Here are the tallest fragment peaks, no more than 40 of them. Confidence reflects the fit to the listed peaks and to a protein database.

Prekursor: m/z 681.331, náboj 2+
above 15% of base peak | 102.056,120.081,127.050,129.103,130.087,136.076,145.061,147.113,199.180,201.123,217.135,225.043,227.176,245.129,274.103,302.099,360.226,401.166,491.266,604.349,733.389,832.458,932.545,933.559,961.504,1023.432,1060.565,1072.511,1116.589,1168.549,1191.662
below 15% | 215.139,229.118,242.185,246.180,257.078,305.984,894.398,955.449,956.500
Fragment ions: y1 +K = 147.113, y2 +V = 246.180, y3 +N = 360.226, y4 +M = 491.266, y5 +I = 604.349, y6 +E = 733.389, y7 +V = 832.458, y8 +E = 961.504, y9 +V = 1060.565, b2 +[Carbamidomethyl]-DE = 302.099, b3 +V = 401.166, y1-H2O = 129.103, y1-NH3 = 130.087, a1 = 145.061, a2 = 274.103, internal-EV-CO = 201.123, internal-EV = 229.118, immonium E = 102.056
Peptide matches:
1. [Carbamidomethyl]-DEVEVEIMNVK 0.45
2. DE[Carbamidomethyl]VEVEIMNVK 0.15
3. D[Carbamidomethyl]EVEVEIMNVK 0.10
Same sequence; the site is what is uncertain.
Measured neutral mass: 1360.647 Da

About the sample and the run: organism=Clostridioides difficile 630. Sample details: strain: 630; material: spores; extract: total spore proteins, urea 8 M. Proteolytic enzyme: trypsin. Note that the data were acquired on Q Exactive HF with HCD fragmentation.